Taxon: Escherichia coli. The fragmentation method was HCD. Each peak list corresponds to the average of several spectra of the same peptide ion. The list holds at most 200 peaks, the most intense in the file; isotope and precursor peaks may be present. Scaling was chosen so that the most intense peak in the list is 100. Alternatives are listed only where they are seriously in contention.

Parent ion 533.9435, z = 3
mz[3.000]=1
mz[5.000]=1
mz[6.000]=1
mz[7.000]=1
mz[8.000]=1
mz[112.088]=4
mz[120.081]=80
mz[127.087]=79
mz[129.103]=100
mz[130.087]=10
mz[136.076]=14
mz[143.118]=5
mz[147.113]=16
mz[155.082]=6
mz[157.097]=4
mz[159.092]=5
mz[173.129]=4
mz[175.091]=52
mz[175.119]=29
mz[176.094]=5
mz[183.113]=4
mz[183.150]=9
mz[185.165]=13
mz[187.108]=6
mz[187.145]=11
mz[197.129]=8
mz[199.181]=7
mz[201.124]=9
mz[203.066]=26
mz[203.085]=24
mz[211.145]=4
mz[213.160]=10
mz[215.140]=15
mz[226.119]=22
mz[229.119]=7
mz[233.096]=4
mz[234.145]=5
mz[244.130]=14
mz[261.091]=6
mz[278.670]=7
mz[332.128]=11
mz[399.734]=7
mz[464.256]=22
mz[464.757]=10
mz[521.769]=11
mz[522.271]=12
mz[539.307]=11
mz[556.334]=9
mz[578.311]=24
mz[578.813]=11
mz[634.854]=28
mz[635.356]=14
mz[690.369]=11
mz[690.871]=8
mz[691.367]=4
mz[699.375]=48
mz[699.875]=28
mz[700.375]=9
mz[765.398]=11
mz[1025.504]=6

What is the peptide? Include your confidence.
- AMEIIDELEPQRR	confident, 99%

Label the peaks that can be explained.
175.091 is a2, 699.375 is y11(2+), 175.119 is y1, 699.875 is y11(2+) isotope, 634.854 is y10(2+), 203.085 is b2, 578.311 is y9(2+), 464.256 is y7(2+), 635.356 is y10(2+) isotope, 522.271 is y8(2+) isotope, 521.769 is y8(2+), 578.813 is y9(2+) isotope, 332.128 is b3, 690.369 is y11-H2O(2+), 539.307 is y4-NH3, 464.757 is y7(2+) isotope, 700.375 is y11(2+) 2nd isotope, 556.334 is y4, 690.871 is y11-H2O(2+) isotope, 278.670 is y4(2+), 399.734 is y6(2+), 1025.504 is y8-NH3, 176.094 is a2 isotope, 691.367 is y11-H2O(2+) 2nd isotope, 112.088 is imm R-NH3

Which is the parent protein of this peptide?
Aminodeoxychorismate synthase component 1 (pabB, P05041), residues 375 to 387.

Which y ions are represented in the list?
y1, y4, y6, y7, y8, y9, y10 and y11.